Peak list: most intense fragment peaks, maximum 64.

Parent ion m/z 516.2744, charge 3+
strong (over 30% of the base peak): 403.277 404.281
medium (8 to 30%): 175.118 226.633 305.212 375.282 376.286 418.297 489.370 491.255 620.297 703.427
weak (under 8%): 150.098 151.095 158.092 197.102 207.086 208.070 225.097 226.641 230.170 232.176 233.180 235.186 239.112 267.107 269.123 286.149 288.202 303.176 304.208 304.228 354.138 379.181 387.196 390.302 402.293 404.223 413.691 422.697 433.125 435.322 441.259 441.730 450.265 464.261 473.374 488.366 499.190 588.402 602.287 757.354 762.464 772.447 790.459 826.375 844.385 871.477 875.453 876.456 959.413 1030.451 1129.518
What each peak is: 175.12 = y1, 303.18 = y2, 404.22 = y3, 491.26 = y4, 620.30 = y5, 757.35 = y6, 379.18 = y6^2+, 844.39 = y7, 422.70 = y7^2+, 959.41 = y8, 1030.45 = y9, 1129.52 = y10, 418.30 = b1, 588.40 = b3, 703.43 = b4, 790.46 = b5, 464.26 = b6^2+, 158.09 = y1-NH3, 286.15 = y2-NH3, 387.20 = y3-NH3, 602.29 = y5-H2O, 826.38 = y7-H2O, 413.69 = y7-H2O^2+, 772.45 = b5-H2O, 390.30 = a1, 489.37 = a2, 762.46 = a5, 354.14 = internal SHE, 305.21 = cleaved tag
Top candidate: (+304.21)-LVADSHESTQR (99%)
Mods: a TMTpro tag on the N-terminus
Precursor error: -3.7 ppm
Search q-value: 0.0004
Taxon: Mus musculus
Neutral mass: 1545.801 Da
Order not shown by the fragments: none

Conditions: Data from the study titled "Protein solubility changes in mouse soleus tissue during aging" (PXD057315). Source species: Mus musculus. The sample: run type: fraction series; material: soleus muscle; fraction: 54. Proteins were subjected to digestion with trypsin. Mass spectrometer Orbitrap Exploris 480, fragmentation HCD.